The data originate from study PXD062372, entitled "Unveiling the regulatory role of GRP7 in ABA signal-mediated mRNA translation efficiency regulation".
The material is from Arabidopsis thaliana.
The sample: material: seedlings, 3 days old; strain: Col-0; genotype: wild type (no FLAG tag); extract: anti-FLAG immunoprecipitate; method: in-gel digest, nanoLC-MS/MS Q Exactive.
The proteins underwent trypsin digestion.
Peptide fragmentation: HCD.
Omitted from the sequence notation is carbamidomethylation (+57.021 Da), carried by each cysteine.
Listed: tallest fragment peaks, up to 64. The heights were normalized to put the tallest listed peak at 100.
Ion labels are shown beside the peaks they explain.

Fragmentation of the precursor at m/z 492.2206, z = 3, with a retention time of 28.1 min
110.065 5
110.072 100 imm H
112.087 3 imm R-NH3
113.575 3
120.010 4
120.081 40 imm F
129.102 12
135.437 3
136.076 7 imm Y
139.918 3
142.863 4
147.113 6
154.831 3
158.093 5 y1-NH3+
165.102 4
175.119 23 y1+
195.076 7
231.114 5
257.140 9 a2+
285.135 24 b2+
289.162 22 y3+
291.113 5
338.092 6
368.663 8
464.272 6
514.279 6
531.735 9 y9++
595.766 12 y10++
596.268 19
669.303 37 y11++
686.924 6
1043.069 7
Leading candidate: HFQFQSPYEGGR with a sodium ion in place of a proton (+21.982 Da) (unlocalised) (prob. 35%)
Observed mass: 1473.640 Da